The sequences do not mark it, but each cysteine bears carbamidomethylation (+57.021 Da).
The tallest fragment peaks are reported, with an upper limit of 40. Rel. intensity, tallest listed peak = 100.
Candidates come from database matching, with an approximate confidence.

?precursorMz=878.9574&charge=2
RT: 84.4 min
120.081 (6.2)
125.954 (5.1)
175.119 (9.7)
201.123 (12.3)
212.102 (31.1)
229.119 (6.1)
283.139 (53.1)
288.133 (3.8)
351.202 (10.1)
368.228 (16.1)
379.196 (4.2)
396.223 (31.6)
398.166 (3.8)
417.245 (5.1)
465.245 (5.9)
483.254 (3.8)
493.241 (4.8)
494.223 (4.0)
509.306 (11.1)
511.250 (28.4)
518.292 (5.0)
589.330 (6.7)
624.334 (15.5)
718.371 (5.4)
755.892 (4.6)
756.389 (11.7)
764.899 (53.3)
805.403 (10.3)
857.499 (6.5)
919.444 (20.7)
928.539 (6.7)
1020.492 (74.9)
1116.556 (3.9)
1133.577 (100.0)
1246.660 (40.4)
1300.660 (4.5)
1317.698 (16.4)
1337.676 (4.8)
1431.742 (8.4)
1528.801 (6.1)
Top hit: DLPNAIITNSEATLER
How sure: 0.99
PTMs: none | Calculated mass: 1755.9003 Da | Error: -0.0 ppm | Explained intensity: 89% | Bonds covered: 13 of 15 | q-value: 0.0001 | Observed mass: 1755.900 Da | Order not shown by the fragments: D1-L2, L14-E15
Peak assignments: 175.12 (y1); 201.12 (a2); 212.10 (PN internal); 229.12 (b2); 283.14 (PNA internal); 396.22 (LPNA internal); 417.25 (y3); 483.25 (a5); 493.24 (b5-H2O); 494.22 (b5-NH3); 509.31 (PNAII internal); 511.25 (b5); 518.29 (y4); 589.33 (y5); 624.33 (b6); 718.37 (y6); 755.89 (y14-H2O++); 756.39 (y14-NH3++); 764.90 (y14++); 805.40 (y7); 919.44 (y8); 1020.49 (y9); 1116.56 (y10-NH3); 1133.58 (y10); 1246.66 (y11); 1300.66 (y12-NH3); 1317.70 (y12); 1431.74 (y13); 1528.80 (y14)

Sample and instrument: Organism of origin: Marchantia polymorpha. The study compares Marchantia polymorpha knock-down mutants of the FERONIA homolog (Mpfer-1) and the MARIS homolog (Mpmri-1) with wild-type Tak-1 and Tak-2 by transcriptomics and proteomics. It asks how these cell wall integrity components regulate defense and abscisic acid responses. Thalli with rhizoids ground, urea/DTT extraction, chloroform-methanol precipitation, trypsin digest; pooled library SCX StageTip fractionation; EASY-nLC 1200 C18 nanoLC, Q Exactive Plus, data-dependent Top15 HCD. Experimental condition: run type: fraction series; material: thallus with rhizoids; pooled conditions: Tak-1, Tak-2, Mpfer-1, Mpmri-1; extract: strong cation exchange fractionation; fraction: SCX fraction 5. The enzyme used for digestion was trypsin. Tandem mass spectra were obtained on Q Exactive Plus by means of HCD fragmentation.